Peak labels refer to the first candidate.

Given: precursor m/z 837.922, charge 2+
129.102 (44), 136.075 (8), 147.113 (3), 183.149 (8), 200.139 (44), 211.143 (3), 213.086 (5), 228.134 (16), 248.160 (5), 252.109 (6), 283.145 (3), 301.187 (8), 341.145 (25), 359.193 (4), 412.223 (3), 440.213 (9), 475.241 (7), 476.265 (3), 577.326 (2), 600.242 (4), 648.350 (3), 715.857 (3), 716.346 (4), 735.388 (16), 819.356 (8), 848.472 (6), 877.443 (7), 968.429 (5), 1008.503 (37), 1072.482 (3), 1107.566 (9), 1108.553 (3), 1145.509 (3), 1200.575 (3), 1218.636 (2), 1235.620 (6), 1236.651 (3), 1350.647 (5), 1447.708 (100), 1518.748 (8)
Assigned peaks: y1 +K 147.113 | y2 +T 248.160 | y4 +VE 476.265 | y5 +T 577.326 | y6 +A 648.350 | y7 +S 735.388 | y8 +I 848.472 | y9 +C(+57.02) 1008.503 | y10 +V 1107.566 | y11 +Q 1235.620 | y12 +D 1350.647 | y13 +P 1447.708 | y14 +A 1518.748 | b2 +(+57.02)-VA 228.134 | b4 +PD 440.213 | y3-H2O 359.193 | a1 129.102 | a2 200.139 | int. PD 213.086 | int. PDQ 341.145 | int. PDQVC(+57.02) 600.242
Plausible peptides:
#1 (+57.02)-VAPDQVC(+57.02)ISATVETK	fairly high, 85%
Modifications: carbamidomethylation on the N-terminus and carbamidomethylation on C7; Cleavages seen: 13 of 14; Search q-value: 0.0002; Measured neutral mass: 1673.829 Da; Order taken from the database: V12-E13

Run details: The sample originates from Flavobacterium johnsoniae. Digestion: trypsin. Instrument = Q Exactive Plus. Fragments with a clear isotope pattern were recalculated as singly charged ions.